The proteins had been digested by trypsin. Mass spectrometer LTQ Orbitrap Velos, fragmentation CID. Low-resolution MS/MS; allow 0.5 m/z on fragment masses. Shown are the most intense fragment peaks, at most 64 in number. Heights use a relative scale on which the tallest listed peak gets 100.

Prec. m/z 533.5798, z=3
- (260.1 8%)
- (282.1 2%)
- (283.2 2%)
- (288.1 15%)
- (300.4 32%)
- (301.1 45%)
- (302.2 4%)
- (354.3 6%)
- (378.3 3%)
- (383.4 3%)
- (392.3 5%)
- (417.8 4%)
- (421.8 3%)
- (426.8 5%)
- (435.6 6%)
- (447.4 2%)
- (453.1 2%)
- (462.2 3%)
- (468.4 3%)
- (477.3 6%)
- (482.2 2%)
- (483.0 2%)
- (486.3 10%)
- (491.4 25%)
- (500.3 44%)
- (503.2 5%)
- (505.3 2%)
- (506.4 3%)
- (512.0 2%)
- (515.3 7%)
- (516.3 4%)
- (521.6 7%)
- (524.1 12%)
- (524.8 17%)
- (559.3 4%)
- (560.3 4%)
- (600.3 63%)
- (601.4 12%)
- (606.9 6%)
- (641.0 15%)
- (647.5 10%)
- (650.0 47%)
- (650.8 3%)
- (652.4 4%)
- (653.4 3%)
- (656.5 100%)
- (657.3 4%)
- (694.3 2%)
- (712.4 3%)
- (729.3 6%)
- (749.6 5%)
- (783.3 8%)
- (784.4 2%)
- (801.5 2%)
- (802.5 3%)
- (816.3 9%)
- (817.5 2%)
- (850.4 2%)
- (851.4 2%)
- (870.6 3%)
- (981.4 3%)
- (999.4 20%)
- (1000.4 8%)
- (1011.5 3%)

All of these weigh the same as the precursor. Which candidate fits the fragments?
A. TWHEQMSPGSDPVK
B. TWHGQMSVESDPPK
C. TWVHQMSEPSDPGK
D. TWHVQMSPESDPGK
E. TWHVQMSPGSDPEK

C, peptide TWVHQMSEPSDPGK. b and y ions matched: 3 for A, 5 for B, 19 for C, 14 for D and 11 for E.

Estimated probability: 0.99
What each peak is:
260.1 a2
288.1 b2
301.1 y3
491.4 b8-H2O^2
500.3 b8^2
503.2 y5
600.3 y6
601.4 y6 iso1
606.9 y11^2
641.0 b11-H2O^2
647.5 y12-H2O^2
650.0 b11^2
652.4 b5
656.5 y12^2
729.3 y7
783.3 b6
784.4 b6 iso1
816.3 y8
817.5 y8 iso1
981.4 b8-H2O
999.4 b8
1000.4 b8 iso1